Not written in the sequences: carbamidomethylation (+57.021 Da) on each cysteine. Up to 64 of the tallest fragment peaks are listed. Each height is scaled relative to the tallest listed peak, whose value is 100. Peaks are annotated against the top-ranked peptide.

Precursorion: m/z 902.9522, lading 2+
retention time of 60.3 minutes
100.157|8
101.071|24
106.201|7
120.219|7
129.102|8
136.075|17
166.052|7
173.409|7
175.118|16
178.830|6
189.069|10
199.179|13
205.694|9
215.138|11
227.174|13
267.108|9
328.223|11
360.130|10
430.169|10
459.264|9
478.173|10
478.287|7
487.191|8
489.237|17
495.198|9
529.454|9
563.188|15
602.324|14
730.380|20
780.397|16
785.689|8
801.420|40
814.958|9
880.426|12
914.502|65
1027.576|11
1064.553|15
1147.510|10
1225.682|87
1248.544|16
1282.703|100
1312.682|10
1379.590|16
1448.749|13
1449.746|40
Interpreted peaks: 175.118 y1 +R, 489.237 y4 +NAE, 602.324 y5 +L, 730.380 y6 +Q, 801.420 y7 +A, 914.502 y8 +L, 1027.576 y9 +I, 1225.682 y11 +PT, 1282.703 y12 +G, 780.397 y14++ +NY, 189.069 b2 +MG, 360.130 b4 +GN, 563.188 b6-NH3, 199.179 int IL-CO, 215.138 int TI, 227.174 int IL, 328.223 int TIL, 101.071 immonium Q, 136.075 immonium Y
Likeliest peptide: MGGNYGPTILAQLNAER
Probability correct: 99%
Lower-ranked matches: none
Chemical formula: C77H125N23O25S
Error: -2.2 ppm
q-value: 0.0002
Source protein: Branched-chain-amino-acid aminotransferase (LOC116306378, A0A6P8J2J0)
Measured neutral mass: 1803.890 Da

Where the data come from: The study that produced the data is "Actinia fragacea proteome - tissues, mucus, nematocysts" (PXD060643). Sample: Actinia fragacea. Sample details: extract: SDT buffer protein extract, trypsin digest. Peptides were generated by digestion with trypsin. Mass spectrometer used: Q Exactive HF.